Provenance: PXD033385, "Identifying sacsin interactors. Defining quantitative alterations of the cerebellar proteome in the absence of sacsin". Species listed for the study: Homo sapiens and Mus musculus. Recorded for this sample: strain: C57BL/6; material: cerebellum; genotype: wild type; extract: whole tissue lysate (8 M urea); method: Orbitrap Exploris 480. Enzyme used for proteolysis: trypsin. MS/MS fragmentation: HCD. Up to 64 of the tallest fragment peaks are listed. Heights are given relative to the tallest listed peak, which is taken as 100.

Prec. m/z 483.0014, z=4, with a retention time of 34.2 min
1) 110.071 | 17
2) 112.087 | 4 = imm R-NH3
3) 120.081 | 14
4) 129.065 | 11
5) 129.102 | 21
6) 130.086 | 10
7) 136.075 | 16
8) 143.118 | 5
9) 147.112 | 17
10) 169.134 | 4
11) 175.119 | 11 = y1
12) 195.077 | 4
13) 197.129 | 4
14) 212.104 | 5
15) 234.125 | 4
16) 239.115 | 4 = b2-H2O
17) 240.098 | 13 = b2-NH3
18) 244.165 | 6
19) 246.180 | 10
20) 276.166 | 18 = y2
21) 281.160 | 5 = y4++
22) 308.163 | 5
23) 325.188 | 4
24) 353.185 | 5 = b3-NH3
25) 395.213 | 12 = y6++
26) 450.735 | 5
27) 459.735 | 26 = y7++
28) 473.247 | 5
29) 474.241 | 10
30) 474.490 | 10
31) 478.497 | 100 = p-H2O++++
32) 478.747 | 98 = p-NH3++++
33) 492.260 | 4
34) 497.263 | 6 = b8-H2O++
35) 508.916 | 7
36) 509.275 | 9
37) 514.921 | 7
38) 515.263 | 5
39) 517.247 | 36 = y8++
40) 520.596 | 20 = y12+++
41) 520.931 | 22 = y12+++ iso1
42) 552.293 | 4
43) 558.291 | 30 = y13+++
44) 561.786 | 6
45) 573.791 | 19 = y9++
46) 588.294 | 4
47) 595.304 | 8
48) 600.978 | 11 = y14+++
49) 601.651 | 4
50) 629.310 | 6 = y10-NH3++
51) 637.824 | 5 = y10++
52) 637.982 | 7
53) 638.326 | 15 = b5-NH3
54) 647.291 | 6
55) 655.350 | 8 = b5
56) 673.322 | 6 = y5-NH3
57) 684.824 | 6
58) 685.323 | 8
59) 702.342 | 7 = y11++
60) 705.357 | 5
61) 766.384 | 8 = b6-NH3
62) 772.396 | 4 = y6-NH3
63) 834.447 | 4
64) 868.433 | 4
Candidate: QQLREQLDEVERETR
Probability: 99%
Monoisotopic mass: 1927.9712 Da; Bonds covered: 12 of 14; Source protein: Intersectin-1 (Itsn1, Q9Z0R4); Residues: 579-593